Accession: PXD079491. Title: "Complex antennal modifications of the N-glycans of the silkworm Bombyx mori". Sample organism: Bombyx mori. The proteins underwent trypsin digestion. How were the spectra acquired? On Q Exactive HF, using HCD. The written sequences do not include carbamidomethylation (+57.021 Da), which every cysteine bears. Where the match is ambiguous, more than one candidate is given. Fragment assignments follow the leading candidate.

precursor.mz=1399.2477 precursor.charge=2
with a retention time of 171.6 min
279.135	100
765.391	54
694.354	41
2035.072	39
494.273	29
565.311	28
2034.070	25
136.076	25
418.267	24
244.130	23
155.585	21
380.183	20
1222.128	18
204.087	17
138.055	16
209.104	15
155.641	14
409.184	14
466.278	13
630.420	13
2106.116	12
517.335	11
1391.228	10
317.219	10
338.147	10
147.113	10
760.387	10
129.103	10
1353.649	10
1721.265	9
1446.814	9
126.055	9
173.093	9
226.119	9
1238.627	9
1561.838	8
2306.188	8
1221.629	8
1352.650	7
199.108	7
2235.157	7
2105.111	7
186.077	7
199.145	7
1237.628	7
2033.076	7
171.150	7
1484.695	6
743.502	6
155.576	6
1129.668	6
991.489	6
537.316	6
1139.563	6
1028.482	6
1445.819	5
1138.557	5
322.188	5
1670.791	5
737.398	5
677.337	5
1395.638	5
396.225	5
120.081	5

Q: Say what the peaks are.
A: 147.113 is y1; 317.219 is y3; 418.267 is y4; 517.335 is y5; 630.420 is y6; 743.502 is y7; 1445.819 is y13; 2033.076 is y18; 173.093 is b2; 244.130 is b3; 494.273 is b5; 565.311 is b6; 694.354 is b7; 765.391 is b8; 991.489 is b10; 1138.557 is b11; 1237.628 is b12; 1352.650 is b13; 129.103 is y1-H2O; 226.119 is b3-H2O; 466.278 is a5; 537.316 is a6; 737.398 is a8; 322.188 is internal-AIH; 338.147 is internal-HAE; 409.184 is internal-HAEA; 120.081 is imm. F; 1139.563 is b11 iso1; 1238.627 is b12 iso1; 1353.649 is b13 iso1; 1446.814 is y13 iso1

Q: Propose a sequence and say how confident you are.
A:
- TAAIHAEAPEFVDMSVQQEILVTGIK (99%)

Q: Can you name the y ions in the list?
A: y1, y3, y4, y5, y6, y7, y13 and y18.

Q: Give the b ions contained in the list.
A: b2, b3, b5, b6, b7, b8, b10, b11, b12 and b13.

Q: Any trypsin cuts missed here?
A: Zero.

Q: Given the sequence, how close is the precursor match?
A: The m/z should be 1399.2257 in theory, so the error is +15.7 ppm.